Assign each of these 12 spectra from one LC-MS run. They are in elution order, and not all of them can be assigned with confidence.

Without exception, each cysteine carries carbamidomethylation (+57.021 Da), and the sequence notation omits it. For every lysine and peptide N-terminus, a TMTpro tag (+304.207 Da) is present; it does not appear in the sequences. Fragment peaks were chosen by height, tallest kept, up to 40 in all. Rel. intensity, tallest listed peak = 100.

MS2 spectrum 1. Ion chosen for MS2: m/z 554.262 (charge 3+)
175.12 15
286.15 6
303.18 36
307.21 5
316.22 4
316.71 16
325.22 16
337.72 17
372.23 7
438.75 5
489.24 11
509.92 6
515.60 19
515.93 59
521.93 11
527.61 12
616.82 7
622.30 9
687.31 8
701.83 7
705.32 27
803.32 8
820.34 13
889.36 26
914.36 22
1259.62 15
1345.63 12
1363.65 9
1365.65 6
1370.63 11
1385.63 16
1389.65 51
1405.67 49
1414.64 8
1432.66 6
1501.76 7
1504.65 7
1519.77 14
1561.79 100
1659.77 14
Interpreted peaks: 175.12 y_1 +R, 303.18 y_2 +Q, 489.24 y_4 +GE, 705.32 y_6 +SE, 820.34 y_7 +D, 337.72 b_3++ +GRR, 286.15 y_2-NH3, 687.31 y_6-H2O, 803.32 y_7-NH3, 889.36 y_8-H3PO4, 372.23 b_4-H3PO4++
Shortlist:
#1 GRRS[Phospho]DSEGEQR, probability 99%
Theoretical neutral mass: 1659.7651 Da | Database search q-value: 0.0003

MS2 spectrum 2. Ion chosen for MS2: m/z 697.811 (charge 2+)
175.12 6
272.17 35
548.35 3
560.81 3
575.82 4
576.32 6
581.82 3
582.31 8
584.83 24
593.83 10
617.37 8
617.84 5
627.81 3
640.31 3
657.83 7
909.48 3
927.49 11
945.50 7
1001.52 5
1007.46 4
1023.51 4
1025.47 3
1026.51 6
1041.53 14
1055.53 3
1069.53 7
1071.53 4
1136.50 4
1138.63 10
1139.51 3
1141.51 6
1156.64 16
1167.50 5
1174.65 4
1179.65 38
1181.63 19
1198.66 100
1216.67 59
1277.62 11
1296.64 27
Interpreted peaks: 175.12 y_1 +R, 272.17 y_2 +P, 548.35 b_2 +SR, 617.37 b_3-H3PO4, 1025.47 b_7-H3PO4
Shortlist:
#1 SRS[Phospho]GPSS[Phospho]PR, probability 60%
#2 SRSGPS[Phospho]S[Phospho]PR, probability 20%
#3 S[Phospho]RSGPSS[Phospho]PR, probability 5%
#4 another sequence or form, probability 15%
The fragments leave the site open.

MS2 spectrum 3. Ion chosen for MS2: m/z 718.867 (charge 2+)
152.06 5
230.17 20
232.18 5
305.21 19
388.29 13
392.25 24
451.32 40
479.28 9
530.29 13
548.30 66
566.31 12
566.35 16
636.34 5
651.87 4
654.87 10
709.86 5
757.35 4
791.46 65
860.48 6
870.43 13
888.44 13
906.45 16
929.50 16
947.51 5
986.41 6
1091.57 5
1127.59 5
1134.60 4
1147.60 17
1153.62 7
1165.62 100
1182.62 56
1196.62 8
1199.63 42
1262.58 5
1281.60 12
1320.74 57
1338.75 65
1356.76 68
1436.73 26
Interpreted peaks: 451.32 y_1 +K, 566.35 y_2 +D, 791.46 y_4 +PQ, 392.25 b_1 +S, 479.28 b_2 +S, 986.41 b_6, 860.48 y_5-H3PO4, 947.51 y_6-H3PO4, 548.30 b_3-H3PO4, 888.44 b_6-H3PO4, 709.86 parent-H2O++, 1436.73 parent, 305.21 intact tag
Shortlist:
#1 SSS[Phospho]PQDK, probability 99%
Theoretical neutral mass: 1435.7205 Da | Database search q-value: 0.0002

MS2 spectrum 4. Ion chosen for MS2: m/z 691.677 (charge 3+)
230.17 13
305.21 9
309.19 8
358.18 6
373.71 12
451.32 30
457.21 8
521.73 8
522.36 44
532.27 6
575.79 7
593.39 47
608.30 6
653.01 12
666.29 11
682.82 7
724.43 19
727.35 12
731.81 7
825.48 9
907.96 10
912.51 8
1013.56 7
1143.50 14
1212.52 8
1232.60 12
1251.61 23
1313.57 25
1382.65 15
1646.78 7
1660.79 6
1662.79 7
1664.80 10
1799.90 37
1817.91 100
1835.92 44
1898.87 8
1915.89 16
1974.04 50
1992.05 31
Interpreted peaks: 451.32 y_1 +K, 522.36 y_2 +A, 593.39 y_3 +A, 724.43 y_4 +M, 825.48 y_5 +T, 912.51 y_6 +S, 1013.56 y_7 +T, 358.18 b_3++ +SRS[Phospho], 309.19 b_3-H3PO4++, 373.71 b_4-H3PO4++, 457.21 b_5-H2O++, 521.73 b_6-H2O++, 1143.50 b_7-H2O, 532.27 b_7-H3PO4++, 575.79 b_8-H3PO4++, 1251.61 b_9-H3PO4, 666.29 b_9-H2O++, 1382.65 b_10-H3PO4, 731.81 b_10-H2O++, 727.35 b_11-H3PO4++, 305.21 intact tag
Shortlist:
#1 SRS[Phospho]ESETSTMAAK, probability 55%
#2 S[Phospho]RSESETSTMAAK, probability 45%
The fragments leave the site open.

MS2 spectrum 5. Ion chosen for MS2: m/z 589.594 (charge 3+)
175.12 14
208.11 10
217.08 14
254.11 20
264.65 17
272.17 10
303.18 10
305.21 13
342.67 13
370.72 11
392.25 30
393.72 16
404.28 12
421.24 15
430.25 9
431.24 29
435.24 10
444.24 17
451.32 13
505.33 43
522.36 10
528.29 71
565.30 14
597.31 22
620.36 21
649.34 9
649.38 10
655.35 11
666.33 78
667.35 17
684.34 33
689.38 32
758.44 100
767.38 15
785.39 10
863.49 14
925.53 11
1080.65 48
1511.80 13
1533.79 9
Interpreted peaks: 175.12 y_1 +R, 303.18 y_3 +GA, 431.24 y_5 +GA, 528.29 y_6 +P, 264.65 y_6++, 392.25 b_1 +S, 505.33 b_2 +L, 620.36 b_3 +D, 597.31 y_7-H3PO4, 684.34 y_8-H3PO4, 342.67 y_8-H3PO4++, 785.39 y_9-H3PO4, 689.38 b_4-H3PO4, 305.21 intact tag
Shortlist:
#1 SLDS[Phospho]PTSS[Phospho]PGAGAR, probability 98%
Theoretical neutral mass: 1765.7610 Da

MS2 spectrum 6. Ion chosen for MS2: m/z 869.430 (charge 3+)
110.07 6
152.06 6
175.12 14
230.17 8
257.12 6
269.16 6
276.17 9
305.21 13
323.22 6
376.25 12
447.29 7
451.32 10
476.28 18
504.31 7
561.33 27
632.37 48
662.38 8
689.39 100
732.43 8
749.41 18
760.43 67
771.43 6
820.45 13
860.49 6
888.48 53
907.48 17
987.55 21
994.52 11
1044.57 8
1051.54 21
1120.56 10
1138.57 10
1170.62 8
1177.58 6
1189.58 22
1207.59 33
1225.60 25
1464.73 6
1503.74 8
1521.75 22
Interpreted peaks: 175.12 y_1 +R, 276.17 y_2 +T, 476.28 y_4 +TV, 662.38 y_6 +SV, 749.41 y_7 +S, 820.45 y_8 +A, 907.48 y_9 +S, 994.52 y_10 +S, 1051.54 y_11 +G, 1138.57 y_12 +S, 1225.60 y_13 +S, 376.25 b_1 +A, 447.29 b_2 +A, 504.31 b_3 +G, 561.33 b_4 +G, 632.37 b_5 +A, 689.39 b_6 +G, 760.43 b_7 +A, 888.48 b_8 +Q, 987.55 b_9 +V, 1044.57 b_10 +G, 1120.56 y_12-H2O, 1207.59 y_13-H2O, 1464.73 y_16-H3PO4, 1521.75 y_17-H3PO4, 1170.62 b_12-H3PO4, 732.43 a_7, 860.49 a_8, 257.12 GAQ internal, 305.21 intact tag
Shortlist:
#1 AAGGAGAQVGGS[Phospho]ISSGSSASSVTVTR, probability 90%
#2 AAGGAGAQVGGSIS[Phospho]SGSSASSVTVTR, probability 5%
The fragments leave the site open.
Theoretical neutral mass: 2605.2669 Da | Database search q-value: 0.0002

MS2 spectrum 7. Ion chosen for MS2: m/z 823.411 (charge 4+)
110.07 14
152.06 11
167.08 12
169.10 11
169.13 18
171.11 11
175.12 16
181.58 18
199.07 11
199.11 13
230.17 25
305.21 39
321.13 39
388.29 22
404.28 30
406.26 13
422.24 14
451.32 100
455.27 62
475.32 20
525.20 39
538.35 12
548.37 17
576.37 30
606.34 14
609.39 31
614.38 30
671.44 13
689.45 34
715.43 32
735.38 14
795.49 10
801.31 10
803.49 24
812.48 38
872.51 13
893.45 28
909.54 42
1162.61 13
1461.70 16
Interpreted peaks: 451.32 y_1 +K, 538.35 y_2 +S, 609.39 y_3 +A, 795.49 y_5 +SV, 606.34 b_3 +ATE, 735.38 b_4 +E, 893.45 b_6 +TG, 305.21 intact tag
Shortlist:
#1 ATEETGPVQSGQANCQGLS[Phospho]PVSVASK, probability 70%
#2 ATEETGPVQS[Phospho]GQANCQGLSPVSVASK, probability 20%
#3 another sequence or form, probability 10%
The fragments leave the site open.

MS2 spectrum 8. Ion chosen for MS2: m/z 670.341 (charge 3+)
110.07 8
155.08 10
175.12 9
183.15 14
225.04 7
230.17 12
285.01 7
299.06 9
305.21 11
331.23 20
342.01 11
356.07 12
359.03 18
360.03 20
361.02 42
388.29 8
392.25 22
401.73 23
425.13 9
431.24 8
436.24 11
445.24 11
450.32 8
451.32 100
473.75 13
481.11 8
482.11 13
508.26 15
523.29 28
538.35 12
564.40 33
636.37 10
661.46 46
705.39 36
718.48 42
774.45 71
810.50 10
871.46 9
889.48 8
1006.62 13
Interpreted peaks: 451.32 y_1 +K, 564.40 y_2 +I, 661.46 y_3 +P, 331.23 y_3++, 718.48 y_4 +G, 392.25 b_1 +S, 523.29 b_2 +M, 636.37 b_3 +L, 431.24 y_5-NH3++, 705.39 b_4-H3PO4, 889.48 b_6-H3PO4, 155.08 GP internal, 305.21 intact tag
Shortlist:
#1 SMLS[Phospho]PSGSCGPIK, probability 99%
Theoretical neutral mass: 2008.0020 Da | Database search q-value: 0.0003

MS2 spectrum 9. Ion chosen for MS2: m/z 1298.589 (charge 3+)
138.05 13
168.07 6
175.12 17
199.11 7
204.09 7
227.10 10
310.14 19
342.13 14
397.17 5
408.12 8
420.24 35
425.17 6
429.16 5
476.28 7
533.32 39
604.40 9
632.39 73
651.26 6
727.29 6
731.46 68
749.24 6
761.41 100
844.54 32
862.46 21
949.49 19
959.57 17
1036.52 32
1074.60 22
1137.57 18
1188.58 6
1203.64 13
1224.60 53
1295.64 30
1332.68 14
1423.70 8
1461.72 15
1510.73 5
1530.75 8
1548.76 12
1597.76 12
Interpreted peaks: 175.12 y_1 +R, 476.28 y_4 +STI, 761.41 y_7 +PST, 862.46 y_8 +T, 949.49 y_9 +S, 1036.52 y_10 +S, 1137.57 y_11 +T, 1224.60 y_12 +S, 1295.64 y_13 +A, 1423.70 y_14 +Q, 1510.73 y_15 +S, 1597.76 y_16 +S, 420.24 b_1 +D, 533.32 b_2 +L, 632.39 b_3 +V, 731.46 b_4 +V, 844.54 b_5 +I, 959.57 b_6 +D, 1074.60 b_7 +D, 1203.64 b_8 +E, 1332.68 b_9 +E, 1461.72 b_10 +E, 1548.76 b_11 +S, 1530.75 b_11-H2O, 604.40 a_3, 199.11 TP internal, 227.10 PE internal, 342.13 PED internal, 408.12 PET[Phospho] internal, 429.16 PEDS internal, 749.24 PET[Phospho]PED internal
Shortlist:
#1 DLVVIDDEEESPET[Phospho]PEDSSQASTSSTPSTSTIR, probability 80%
#2 DLVVIDDEEES[Phospho]PETPEDSSQASTSSTPSTSTIR, probability 10%
The fragments leave the site open.

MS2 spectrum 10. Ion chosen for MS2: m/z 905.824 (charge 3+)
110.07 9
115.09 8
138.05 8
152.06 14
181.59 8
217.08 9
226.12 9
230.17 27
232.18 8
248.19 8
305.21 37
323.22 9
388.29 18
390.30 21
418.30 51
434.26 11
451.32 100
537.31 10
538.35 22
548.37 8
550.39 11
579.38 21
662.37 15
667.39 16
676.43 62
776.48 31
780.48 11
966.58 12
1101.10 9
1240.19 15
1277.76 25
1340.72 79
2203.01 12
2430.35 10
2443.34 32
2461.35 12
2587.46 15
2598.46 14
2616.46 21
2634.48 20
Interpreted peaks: 451.32 y_1 +K, 538.35 y_2 +S, 667.39 y_3 +E, 780.48 y_4 +L, 966.58 y_6 +SV, 1277.76 y_9 +PTI, 418.30 b_1 +L, 537.31 b_7++, 1340.72 b_10-H3PO4, 390.30 a_1, 217.08 ES internal, 305.21 intact tag
Shortlist:
#1 LPNNSSRPST[Phospho]PTISVLESK, probability 60%
#2 LPNNSSRPS[Phospho]TPTISVLESK, probability 25%
#3 another sequence or form, probability 15%
The fragments leave the site open.

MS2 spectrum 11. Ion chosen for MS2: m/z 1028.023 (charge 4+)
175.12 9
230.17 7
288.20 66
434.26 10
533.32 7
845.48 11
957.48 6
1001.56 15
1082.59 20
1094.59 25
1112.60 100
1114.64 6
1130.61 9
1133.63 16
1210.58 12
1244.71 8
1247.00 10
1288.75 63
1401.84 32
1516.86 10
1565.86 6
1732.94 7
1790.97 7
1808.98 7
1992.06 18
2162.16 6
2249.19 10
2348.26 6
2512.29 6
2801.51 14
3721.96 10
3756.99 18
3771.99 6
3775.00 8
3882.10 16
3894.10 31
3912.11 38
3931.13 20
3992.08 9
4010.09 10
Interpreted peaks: 175.12 y_1 +R, 288.20 y_2 +L, 1288.75 y_8, 1401.84 y_9 +I, 1516.86 y_10 +D, 1732.94 y_12 +SE, 1992.06 y_15 +SAT, 2162.16 y_17 +GI, 2249.19 y_18 +S, 2348.26 y_19 +V, 2801.51 y_24, 434.26 b_1 +E, 533.32 b_2 +V, 845.48 b_5-H3PO4, 1210.58 b_8-H3PO4, 1001.56 PNKIED internal
Shortlist:
#1 EVS[Phospho]SRPST[Phospho]PGLSVVSGISATSEDIPNKIEDLR, probability 20%
#2 EVS[Phospho]SRPSTPGLS[Phospho]VVSGISATSEDIPNKIEDLR, probability 15%
#3 EVSS[Phospho]RPST[Phospho]PGLSVVSGISATSEDIPNKIEDLR, probability 15%
#4 EVSS[Phospho]RPSTPGLS[Phospho]VVSGISATSEDIPNKIEDLR, probability 10%
#5 another sequence or form, probability 40%
The fragments leave the site open.

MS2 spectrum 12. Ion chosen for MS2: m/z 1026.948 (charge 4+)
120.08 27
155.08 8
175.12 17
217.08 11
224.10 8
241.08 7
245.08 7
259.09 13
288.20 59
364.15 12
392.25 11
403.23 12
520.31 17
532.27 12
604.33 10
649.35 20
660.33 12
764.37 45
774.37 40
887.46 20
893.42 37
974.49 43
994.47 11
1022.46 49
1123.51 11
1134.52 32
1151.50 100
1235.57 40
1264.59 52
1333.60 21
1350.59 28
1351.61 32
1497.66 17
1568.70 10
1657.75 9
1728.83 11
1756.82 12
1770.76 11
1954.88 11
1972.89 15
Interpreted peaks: 175.12 y_1 +R, 288.20 y_2 +L, 403.23 y_3 +D, 532.27 y_4 +E, 660.33 y_5 +Q, 774.37 y_6 +N, 887.46 y_7 +L, 974.49 y_8 +S, 1134.52 y_9 +C, 1235.57 y_10 +T, 1350.59 y_11 +D, 1497.66 y_12 +F, 1568.70 y_13 +A, 1770.76 y_15 +SD, 392.25 b_1 +S, 520.31 b_2 +Q, 649.35 b_3 +E, 764.37 b_4 +D, 893.42 b_5 +E, 1022.46 b_6 +E, 1151.50 b_7 +E, 1264.59 b_8 +I, 1351.61 b_9 +S, 1333.60 b_9-H2O, 994.47 a_6, 1123.51 a_7, 155.08 PG internal, 217.08 SE internal, 241.08 EE-H2O internal, 245.08 ED internal, 259.09 EE internal, 364.15 SEF internal, 120.08 F immonium
Shortlist:
#1 SQEDEEEISTS[Phospho]PGVSEFVSDAFDTCSLNQEDLR, probability 80%
#2 SQEDEEEISTSPGVS[Phospho]EFVSDAFDTCSLNQEDLR, probability 10%
The fragments leave the site open.

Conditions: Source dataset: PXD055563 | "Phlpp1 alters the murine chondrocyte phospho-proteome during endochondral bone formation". Sample from Mus musculus. The study asks whether the phosphatases Phlpp1 and Phlpp2 regulate endochondral ossification and how their loss changes chondrocyte signaling. Chondrocytes from wild type, Phlpp1-/-, Phlpp2-/- and Phlpp1/2 double knockout mice were profiled by TMTpro-multiplexed total and phospho-proteomics, alongside transcriptomics. Sample conditions: material: chondrocytes; extract: phosphopeptide enriched (Fe-NTA); fraction: 04. The digestion used trypsin. For these measurements the instrument was Orbitrap Fusion Lumos.